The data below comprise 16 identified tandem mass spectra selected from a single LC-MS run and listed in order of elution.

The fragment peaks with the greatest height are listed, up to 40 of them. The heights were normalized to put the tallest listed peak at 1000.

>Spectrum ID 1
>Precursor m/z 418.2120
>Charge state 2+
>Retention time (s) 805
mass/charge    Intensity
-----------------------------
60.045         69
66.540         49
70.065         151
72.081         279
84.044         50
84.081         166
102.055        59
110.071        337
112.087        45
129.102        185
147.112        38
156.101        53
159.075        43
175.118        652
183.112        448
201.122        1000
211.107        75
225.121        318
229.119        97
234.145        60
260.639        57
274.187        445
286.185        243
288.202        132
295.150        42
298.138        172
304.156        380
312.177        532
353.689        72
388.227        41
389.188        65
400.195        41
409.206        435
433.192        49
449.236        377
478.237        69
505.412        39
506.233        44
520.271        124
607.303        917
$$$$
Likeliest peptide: EVSAHHR [high]
Elemental formula: C34H54N14O11
Order taken from the database: none
Fragment assignments:
201.122  a2
607.303  y5
175.118  y1
312.177  y2
409.206  prec-H2O²⁺
304.156  y5²⁺
449.236  y3
110.071  imm. H
72.081  imm. V
298.138  b3-H2O
520.271  y4
229.119  b2
211.107  b2-H2O
353.689  y6²⁺
60.045  imm. S
102.055  a1
260.639  y4²⁺
84.044  imm. E-H2O
433.192  SAHH internal
112.087  imm. R-NH3
506.233  b5-H2O
159.075  SA internal
295.150  y2-NH3

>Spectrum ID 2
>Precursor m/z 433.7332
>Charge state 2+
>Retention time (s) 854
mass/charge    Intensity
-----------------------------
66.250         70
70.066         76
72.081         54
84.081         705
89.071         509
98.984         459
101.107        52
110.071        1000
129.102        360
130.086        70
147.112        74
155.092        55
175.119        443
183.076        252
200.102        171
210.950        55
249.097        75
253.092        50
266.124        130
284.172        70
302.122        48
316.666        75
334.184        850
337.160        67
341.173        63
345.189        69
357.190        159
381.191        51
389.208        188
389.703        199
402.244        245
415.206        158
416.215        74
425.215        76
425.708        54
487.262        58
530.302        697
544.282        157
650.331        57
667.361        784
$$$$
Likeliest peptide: AQHQLNR [fairly high]
Elemental formula: C35H59N15O11
Order taken from the database: A1-Q2, L5-N6
Fragment assignments:
110.071  imm. H
334.184  y5²⁺
667.361  y5
530.302  y4
175.119  y1
183.076  b2-NH3
402.244  y3
389.703  y6-NH3²⁺
200.102  b2
266.124  QH internal
425.215  prec-NH3²⁺
337.160  b3
650.331  y5-NH3

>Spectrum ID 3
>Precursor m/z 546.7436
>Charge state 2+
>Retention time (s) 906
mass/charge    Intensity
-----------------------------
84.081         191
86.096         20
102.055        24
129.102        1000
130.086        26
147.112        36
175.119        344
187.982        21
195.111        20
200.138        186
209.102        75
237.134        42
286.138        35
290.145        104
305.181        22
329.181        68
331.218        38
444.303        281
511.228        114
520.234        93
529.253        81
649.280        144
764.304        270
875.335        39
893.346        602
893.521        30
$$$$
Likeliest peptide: AKEDETEDR [high]
Elemental formula: C42H69N13O21
Order taken from the database: T6-E7
Fragment assignments:
893.346  y7
175.119  y1
764.304  y6
84.081  imm. K-NH3
200.138  b2
649.280  y5
511.228  y8²⁺
290.145  y2
520.234  y4
329.181  b3
875.335  y7-H2O
102.055  imm. E

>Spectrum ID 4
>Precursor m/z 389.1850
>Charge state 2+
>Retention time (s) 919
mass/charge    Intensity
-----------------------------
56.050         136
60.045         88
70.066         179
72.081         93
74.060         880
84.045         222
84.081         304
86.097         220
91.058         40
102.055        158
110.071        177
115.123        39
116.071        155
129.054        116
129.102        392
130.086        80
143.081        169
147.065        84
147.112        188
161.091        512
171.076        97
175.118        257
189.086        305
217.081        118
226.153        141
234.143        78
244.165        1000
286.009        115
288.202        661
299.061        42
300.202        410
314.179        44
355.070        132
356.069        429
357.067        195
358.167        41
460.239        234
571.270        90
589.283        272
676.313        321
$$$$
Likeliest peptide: TSESEPK [high]
Elemental formula: C31H52N8O15
Order taken from the database: S4-E5
Fragment assignments:
244.165  y2
74.060  a1
161.091  a2
129.102  y1-H2O
676.313  y6
189.086  b2
84.081  imm. K-NH3
589.283  y5
460.239  y4
84.045  imm. E-H2O
147.112  y1
70.066  imm. P
102.055  imm. E
226.153  y2-H2O
217.081  SE internal
171.076  b2-H2O
571.270  y5-H2O
60.045  imm. S
130.086  y1-NH3

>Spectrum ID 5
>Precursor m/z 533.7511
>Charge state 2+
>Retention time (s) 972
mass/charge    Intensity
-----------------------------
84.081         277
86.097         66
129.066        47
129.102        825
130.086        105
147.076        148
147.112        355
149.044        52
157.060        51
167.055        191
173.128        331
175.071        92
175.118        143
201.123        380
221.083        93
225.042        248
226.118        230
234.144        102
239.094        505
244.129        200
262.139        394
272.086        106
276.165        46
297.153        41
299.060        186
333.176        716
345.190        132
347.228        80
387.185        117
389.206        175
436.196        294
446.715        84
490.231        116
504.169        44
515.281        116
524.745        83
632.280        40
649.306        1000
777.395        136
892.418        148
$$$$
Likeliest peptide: SSDKNVC[Carbamidomethyl]TR [high]
Elemental formula: C40H71N15O17S
Order taken from the database: N5-V6
Fragment assignments:
649.306  y5
436.196  y3
84.081  imm. K-NH3
389.206  y6²⁺
147.076  a2
892.418  y7
175.118  y1
777.395  y6
490.231  y8²⁺
272.086  b3-H2O
175.071  b2
446.715  y7²⁺
524.745  prec-H2O²⁺
157.060  b2-H2O
276.165  y2
632.280  y5-NH3

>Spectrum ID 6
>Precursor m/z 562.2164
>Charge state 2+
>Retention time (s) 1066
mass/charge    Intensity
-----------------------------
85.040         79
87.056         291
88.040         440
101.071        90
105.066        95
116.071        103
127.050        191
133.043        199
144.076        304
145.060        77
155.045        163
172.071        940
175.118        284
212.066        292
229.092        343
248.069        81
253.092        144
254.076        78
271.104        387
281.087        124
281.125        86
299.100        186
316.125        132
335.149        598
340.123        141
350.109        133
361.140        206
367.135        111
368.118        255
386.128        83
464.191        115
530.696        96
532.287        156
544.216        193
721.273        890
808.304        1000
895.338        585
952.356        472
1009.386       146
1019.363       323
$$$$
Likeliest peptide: NGGSSC[Carbamidomethyl]PEC[Carbamidomethyl]R [high]
Elemental formula: C40H66N16O18S2
Order taken from the database: C6-P7
Fragment assignments:
808.304  y6
172.071  b2
721.273  y5
335.149  y2
895.338  y7
952.356  y8
229.092  b3
144.076  a2
212.066  b3-NH3
87.056  a1
175.118  y1
361.140  y5²⁺
133.043  imm. C(cam)
544.216  y4-NH3
127.050  GS-H2O internal
299.100  b4-NH3
155.045  b2-NH3
1009.386  y9
316.125  b4
464.191  y3
386.128  b5-NH3
248.069  SC[Carbamidomethyl] internal
145.060  GS internal

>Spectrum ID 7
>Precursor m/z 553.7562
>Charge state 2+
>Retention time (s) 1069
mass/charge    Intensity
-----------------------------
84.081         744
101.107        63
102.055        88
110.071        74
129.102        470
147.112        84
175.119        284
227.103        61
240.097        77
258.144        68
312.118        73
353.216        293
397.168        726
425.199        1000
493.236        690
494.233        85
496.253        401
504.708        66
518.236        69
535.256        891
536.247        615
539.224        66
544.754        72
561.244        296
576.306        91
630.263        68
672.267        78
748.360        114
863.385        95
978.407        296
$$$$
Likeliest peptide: KDDGDSAVGSR [fairly high]
Elemental formula: C42H71N15O20
Order taken from the database: G4-D5, S6-S10
Fragment assignments:
84.081  imm. K-NH3
978.407  y10
175.119  y1
748.360  y8
863.385  y9
576.306  y6
544.754  prec-H2O²⁺
101.107  a1
227.103  b2-NH3

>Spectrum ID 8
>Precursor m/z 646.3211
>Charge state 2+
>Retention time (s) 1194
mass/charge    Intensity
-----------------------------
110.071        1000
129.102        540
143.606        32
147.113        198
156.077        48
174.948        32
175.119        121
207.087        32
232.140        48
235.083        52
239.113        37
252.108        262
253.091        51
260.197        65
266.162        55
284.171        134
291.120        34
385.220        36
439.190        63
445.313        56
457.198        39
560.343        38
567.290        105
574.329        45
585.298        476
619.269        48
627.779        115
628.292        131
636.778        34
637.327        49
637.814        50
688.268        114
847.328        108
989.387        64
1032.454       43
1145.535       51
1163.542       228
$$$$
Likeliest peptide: KSEEEEDGKLK [high]
Elemental formula: C53H90N14O23
Order taken from the database: S2-E6, G8-K9
Fragment assignments:
129.102  y1-H2O
1163.542  y10
147.113  y1
847.328  b7
260.197  y2
445.313  y4
1145.535  b10
637.814  prec-NH3²⁺
1032.454  b9
457.198  b4-NH3
560.343  y5

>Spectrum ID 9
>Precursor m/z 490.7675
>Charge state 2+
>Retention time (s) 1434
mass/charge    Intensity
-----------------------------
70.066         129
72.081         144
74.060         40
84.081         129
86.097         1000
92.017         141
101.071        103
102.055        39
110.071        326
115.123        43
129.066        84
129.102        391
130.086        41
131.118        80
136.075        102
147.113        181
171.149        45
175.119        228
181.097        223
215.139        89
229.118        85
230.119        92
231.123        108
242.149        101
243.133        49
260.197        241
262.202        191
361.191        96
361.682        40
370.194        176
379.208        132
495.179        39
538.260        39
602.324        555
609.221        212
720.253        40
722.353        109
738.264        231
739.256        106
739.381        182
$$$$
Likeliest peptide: LQHPSSGVR [fairly high]
Elemental formula: C41H69N15O13
Order taken from the database: L1-Q2, P4-V8
Fragment assignments:
86.097  imm. L/I
602.324  y6
110.071  imm. H
175.119  y1
739.381  y7
370.194  y7²⁺
72.081  imm. V
379.208  b3
70.066  imm. P
722.353  y7-NH3
101.071  imm. Q
242.149  b2
361.191  y7-H2O²⁺
230.119  b4-NH3²⁺
361.682  y7-NH3²⁺

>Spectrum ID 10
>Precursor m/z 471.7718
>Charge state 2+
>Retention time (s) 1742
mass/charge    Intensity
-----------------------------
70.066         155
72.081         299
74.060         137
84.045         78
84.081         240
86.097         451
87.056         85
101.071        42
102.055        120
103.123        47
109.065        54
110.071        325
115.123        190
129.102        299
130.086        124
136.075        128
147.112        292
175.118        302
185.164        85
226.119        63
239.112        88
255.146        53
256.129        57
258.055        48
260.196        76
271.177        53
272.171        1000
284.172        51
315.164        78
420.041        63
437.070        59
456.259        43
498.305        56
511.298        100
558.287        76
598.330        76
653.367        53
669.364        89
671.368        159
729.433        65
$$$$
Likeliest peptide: ISNLKDPR [fairly high]
Elemental formula: C40H71N13O13
Order taken from the database: I1-N3, L4-D6
Fragment assignments:
272.171  y2
86.097  imm. L/I
175.118  y1
84.081  imm. K-NH3
671.368  b6
70.066  imm. P
87.056  imm. N
315.164  b3
255.146  y2-NH3
653.367  b6-H2O

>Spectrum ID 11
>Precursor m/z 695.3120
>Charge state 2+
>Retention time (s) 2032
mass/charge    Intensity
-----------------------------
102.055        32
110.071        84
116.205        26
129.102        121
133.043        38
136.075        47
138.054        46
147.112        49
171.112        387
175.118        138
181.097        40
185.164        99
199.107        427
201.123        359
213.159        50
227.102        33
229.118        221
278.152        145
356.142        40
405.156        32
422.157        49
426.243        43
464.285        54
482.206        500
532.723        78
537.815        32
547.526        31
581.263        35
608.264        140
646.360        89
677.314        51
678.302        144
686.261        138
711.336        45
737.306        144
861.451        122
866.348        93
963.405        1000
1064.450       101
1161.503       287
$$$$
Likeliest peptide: VEPTPEESQDMK [high]
Elemental formula: C57H92N14O24S
Order taken from the database: V1-E2, S8-D10
Fragment assignments:
963.405  y8
482.206  y8²⁺
199.107  PT internal
171.112  PT-CO internal
201.123  a2
1161.503  y10
229.118  b2
278.152  y2
737.306  y6
608.264  y5
686.261  PEESQD internal
129.102  y1-H2O
1064.450  y9
866.348  y7
532.723  y9²⁺
147.112  y1
356.142  PEE internal
181.097  PT-H2O internal
581.263  y10²⁺
227.102  EP internal
102.055  imm. E

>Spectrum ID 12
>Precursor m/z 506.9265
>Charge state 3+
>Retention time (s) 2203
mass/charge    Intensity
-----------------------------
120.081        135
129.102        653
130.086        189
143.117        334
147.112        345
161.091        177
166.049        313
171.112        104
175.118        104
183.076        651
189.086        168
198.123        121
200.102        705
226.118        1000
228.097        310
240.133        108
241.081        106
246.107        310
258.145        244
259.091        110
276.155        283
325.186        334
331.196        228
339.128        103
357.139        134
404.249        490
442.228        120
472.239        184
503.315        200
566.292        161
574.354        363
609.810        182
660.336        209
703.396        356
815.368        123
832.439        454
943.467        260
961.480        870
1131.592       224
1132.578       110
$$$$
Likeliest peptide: AQTSGIEEEAVKEK [high]
Elemental formula: C63H107N17O26
Order taken from the database: A1-Q2, G5-I6
Fragment assignments:
961.480  y8
200.102  b2
129.102  y1-H2O
183.076  b2-NH3
404.249  y3
832.439  y7
574.354  y5
703.396  y6
147.112  y1
143.117  GI-CO internal
228.097  TSG-H2O internal
246.107  TSG internal
276.155  y2
943.467  y8-H2O
258.145  y2-H2O
1131.592  y10
660.336  y12²⁺
503.315  y4
130.086  y1-NH3
472.239  y8-H2O²⁺
609.810  y11²⁺
161.091  TS-CO internal
189.086  TS internal
566.292  y10²⁺
259.091  EE internal
241.081  EE-H2O internal
171.112  GI internal

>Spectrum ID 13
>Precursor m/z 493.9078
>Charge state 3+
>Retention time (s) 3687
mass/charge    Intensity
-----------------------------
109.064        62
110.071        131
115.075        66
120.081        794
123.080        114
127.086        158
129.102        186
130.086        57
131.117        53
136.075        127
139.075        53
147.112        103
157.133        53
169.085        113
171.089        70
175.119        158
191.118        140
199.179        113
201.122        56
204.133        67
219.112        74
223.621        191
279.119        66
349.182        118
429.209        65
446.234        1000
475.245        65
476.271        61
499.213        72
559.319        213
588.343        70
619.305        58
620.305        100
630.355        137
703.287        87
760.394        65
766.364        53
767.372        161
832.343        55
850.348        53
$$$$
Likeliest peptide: ASGTEAADFALPSSR [fairly high]
Elemental formula: C62H98N18O24
Order taken from the database: A1-D8
Fragment assignments:
446.234  y4
120.081  imm. F
559.319  y5
223.621  y4²⁺
175.119  y1
191.118  FA-CO internal
630.355  y6
349.182  y3
703.287  b8
219.112  FA internal
499.213  b6-H2O
429.209  y4-NH3
760.394  y7-NH3
832.343  b9-H2O
850.348  b9

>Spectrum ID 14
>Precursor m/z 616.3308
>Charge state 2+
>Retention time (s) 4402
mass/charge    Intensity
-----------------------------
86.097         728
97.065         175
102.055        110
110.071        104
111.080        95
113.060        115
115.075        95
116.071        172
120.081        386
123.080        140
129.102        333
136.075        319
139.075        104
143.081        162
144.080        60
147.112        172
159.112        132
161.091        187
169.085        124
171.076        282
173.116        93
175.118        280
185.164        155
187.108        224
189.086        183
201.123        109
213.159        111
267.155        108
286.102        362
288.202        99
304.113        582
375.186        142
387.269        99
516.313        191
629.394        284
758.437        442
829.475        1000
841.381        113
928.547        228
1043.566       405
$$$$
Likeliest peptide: STDVAELEVLR [high]
Elemental formula: C52H90N14O20
Order taken from the database: S1-T2
Fragment assignments:
829.475  y7
86.097  imm. L/I
304.113  b3
758.437  y6
1043.566  y9
286.102  b3-H2O
629.394  y5
171.076  b2-H2O
175.118  y1
928.547  y8
516.313  y4
161.091  a2
189.086  b2
185.164  VL-CO internal
213.159  VL internal
102.055  imm. E
387.269  y3
288.202  y2

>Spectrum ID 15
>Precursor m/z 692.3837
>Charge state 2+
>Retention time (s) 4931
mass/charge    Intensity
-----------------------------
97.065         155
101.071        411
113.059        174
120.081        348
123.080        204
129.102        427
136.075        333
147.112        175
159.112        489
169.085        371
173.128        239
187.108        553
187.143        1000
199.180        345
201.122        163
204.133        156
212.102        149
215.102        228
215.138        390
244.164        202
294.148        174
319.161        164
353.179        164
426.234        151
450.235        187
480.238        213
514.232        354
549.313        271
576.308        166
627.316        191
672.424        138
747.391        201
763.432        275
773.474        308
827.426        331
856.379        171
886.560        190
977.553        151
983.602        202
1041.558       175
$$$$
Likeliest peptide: TLQTISLLGYM[Oxidation]K [high]
Elemental formula: C62H106N14O19S
Order taken from the database: T1-L2, T4-I5, S6-L7, G9-Y10
Fragment assignments:
187.143  a2
129.102  y1-H2O
101.071  imm. Q
215.138  b2
514.232  y4
136.075  imm. Y
827.426  y7
763.432  y7-CH4SO
627.316  y5
450.235  y4-CH4SO
147.112  y1
1041.558  y9
294.148  y2
576.308  y10-H2O²⁺
426.234  b4-H2O

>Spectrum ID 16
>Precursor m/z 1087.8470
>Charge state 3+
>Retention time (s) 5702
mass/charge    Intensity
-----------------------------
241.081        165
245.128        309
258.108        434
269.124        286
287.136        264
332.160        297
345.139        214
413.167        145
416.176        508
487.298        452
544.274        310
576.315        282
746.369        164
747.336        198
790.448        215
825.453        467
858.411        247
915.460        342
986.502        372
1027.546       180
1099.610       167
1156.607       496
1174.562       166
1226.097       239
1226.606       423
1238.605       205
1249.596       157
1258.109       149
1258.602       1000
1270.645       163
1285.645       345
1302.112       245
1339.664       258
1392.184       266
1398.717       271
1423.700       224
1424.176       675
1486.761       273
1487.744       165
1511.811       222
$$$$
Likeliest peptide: ASQEPFSPAEDVM[Oxidation]ETDLLEGLAANQDRPSK [fairly high]
Elemental formula: C137H217N37O53S
Order taken from the database: A1-Q3, P5-S7, P8-D16, G20-L21, A23-D26, R27-K30
Fragment assignments:
416.176  b4
1156.607  y11
487.298  y4
1226.606  y23-CH4SO²⁺+i
986.502  y9
1285.645  y12
915.460  y8
332.160  PFS internal
269.124  b3-H2O
1398.717  y13
287.136  b3
1226.097  y23-CH4SO²⁺
1423.700  y26²⁺
1511.811  y14
345.139  SQE internal
747.336  b7
1249.596  y23-NH3²⁺
1258.109  y23²⁺
413.167  PAED internal

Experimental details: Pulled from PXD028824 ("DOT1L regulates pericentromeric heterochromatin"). Sampled organism(s): Mus musculus. HA-DOT1L co-immunoprecipitation from mouse ESCs, eluate run on 1D SDS-PAGE, gel band in-gel trypsin digested; nanoACQUITY UPLC C18 nanoLC coupled to Q Exactive Plus, HCD data-dependent MS/MS. Experimental condition: material: embryonic stem cells. Proteolysis: trypsin. Mass spectrometer: Q Exactive Plus.